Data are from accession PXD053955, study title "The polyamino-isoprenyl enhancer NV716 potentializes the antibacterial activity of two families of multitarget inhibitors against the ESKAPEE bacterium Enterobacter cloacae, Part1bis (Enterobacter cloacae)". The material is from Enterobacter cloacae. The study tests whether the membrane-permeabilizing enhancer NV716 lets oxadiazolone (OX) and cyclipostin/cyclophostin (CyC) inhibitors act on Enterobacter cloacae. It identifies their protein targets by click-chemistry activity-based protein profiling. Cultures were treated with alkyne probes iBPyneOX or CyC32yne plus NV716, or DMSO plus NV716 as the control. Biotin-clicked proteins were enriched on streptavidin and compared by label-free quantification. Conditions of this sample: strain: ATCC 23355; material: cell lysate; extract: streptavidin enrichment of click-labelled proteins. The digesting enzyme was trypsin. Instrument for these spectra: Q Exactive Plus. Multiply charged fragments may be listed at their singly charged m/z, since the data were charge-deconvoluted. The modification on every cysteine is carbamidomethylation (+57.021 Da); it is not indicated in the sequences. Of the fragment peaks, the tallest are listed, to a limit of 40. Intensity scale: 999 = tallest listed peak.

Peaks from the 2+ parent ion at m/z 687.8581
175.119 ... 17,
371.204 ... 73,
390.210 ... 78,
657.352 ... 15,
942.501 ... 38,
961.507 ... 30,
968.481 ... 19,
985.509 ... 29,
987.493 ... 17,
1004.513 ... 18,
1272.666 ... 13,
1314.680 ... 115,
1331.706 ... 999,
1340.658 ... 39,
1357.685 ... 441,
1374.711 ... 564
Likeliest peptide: RVDQLK(carb)SDQSR (35%)
Measured neutral mass: 1373.702 Da
Peak identities:
175.119 ... 17 y1,
371.204 ... 73 b3,
390.210 ... 78 y3,
657.352 ... 15 ?,
942.501 ... 38 ?,
961.507 ... 30 ?,
968.481 ... 19 b8-NH3,
985.509 ... 29 b8,
987.493 ... 17 y8-NH3,
1004.513 ... 18 y8,
1272.666 ... 13 ?,
1314.680 ... 115 ?,
1331.706 ... 999 ?,
1340.658 ... 39 ?,
1357.685 ... 441 ?,
1374.711 ... 564 prec